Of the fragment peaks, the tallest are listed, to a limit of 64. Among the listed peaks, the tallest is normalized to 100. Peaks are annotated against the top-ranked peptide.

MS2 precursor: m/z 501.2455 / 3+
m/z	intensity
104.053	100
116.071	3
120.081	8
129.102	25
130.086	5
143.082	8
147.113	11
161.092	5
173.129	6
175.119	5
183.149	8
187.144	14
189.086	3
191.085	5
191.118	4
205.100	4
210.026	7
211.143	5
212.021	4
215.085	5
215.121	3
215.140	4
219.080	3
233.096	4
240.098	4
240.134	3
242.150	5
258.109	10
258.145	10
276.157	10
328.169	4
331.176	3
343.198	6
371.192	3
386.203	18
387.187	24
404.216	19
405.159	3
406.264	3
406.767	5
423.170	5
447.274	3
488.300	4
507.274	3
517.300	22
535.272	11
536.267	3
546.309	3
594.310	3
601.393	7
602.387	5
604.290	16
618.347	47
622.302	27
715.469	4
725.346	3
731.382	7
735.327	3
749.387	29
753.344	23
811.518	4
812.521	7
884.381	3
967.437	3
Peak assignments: 147.113 -> y1 +K; 276.157 -> y2 +E; 404.216 -> y3 +Q; 517.300 -> y4 +I; 618.347 -> y5 +T; 749.387 -> y6 +M; 535.272 -> b5; 622.302 -> b6 +S; 753.344 -> b7 +M; 884.381 -> b8 +M; 129.102 -> y1-18; 130.086 -> y1-17; 258.145 -> y2-18; 386.203 -> y3-18; 387.187 -> y3-17; 731.382 -> y6-18; 604.290 -> b6-18; 735.327 -> b7-18; 507.274 -> a5; 594.310 -> a6; 725.346 -> a7; 187.144 -> TI-28 internal; 191.085 -> MS-28 internal; 205.100 -> MT-28 internal; 215.085 -> MT-18 internal; 215.140 -> TI internal; 219.080 -> MS internal; 233.096 -> MT internal; 240.098 -> QE-18 internal; 242.150 -> IQ internal; 258.109 -> QE internal; 343.198 -> TIQ internal; 371.192 -> IQE internal; 423.170 -> FGMS internal; 104.053 -> imm M; 120.081 -> imm F
Putative IDs:
#1 KAFGMSMMTIQEK: 0.99
Modifications: none
Calculated mass: 1500.7139 Da
Explained intensity: 80%
Cleavages seen: 8 of 12
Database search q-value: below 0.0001
Organism: Leishmania tarentolae
Neutral mass: 1500.715 Da
Residues whose order the peaks leave open: K1-M5

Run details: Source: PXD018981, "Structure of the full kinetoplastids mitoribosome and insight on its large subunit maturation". Species in the dataset: Leishmania tarentolae and Trypanosoma cruzi cruzi. The protease here was trypsin. What were the spectra measured on? Q Exactive.